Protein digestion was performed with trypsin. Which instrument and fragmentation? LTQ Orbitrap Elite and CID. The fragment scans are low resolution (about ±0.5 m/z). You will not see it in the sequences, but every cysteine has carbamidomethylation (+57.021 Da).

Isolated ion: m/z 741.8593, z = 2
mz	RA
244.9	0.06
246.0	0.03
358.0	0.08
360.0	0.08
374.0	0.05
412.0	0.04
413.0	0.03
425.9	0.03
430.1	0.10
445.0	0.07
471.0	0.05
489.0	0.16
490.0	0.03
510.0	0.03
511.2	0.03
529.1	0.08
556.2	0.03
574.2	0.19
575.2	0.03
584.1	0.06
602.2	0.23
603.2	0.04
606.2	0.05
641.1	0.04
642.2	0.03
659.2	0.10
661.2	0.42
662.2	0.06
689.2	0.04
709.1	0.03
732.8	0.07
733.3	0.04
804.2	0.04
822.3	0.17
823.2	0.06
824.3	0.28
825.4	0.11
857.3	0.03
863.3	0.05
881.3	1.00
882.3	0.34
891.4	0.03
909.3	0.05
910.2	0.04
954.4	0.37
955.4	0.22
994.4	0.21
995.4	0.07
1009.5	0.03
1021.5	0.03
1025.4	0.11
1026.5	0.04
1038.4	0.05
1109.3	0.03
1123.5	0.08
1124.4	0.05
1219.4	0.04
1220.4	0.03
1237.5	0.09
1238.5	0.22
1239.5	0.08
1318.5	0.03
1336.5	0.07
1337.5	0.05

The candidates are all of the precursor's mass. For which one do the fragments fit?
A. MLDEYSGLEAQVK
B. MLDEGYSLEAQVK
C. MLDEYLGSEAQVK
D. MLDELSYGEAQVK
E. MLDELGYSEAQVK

E, MLDELGYSEAQVK.

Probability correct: 99%
Matched peaks: y3 = 374.0, y4 = 445.0, y5 = 574.2, y6 = 661.2, y7 = 824.3, y8 = 881.3, y9 = 994.4, y10 = 1123.5, y11 = 1238.5, b3 = 360.0, b4 = 489.0, b5 = 602.2, b6 = 659.2, b7 = 822.3, b8 = 909.3, b9 = 1038.4, b10 = 1109.3, b11 = 1237.5, b12 = 1336.5, y5-H2O = 556.2, y8-H2O = 863.3, b4-H2O = 471.0, b5-H2O = 584.1, b6-H2O = 641.1, b7-H2O = 804.2, b8-H2O = 891.4, b11-H2O = 1219.4, b12-H2O = 1318.5, precursor-H2O++ = 732.8, b4 isotope = 490.0, y5 isotope = 575.2, b5 isotope = 603.2, y6 isotope = 662.2, b7 isotope = 823.2, y7 isotope = 825.4, y8 isotope = 882.3, y9 isotope = 995.4, y10 isotope = 1124.4, y11 isotope = 1239.5, b12 isotope = 1337.5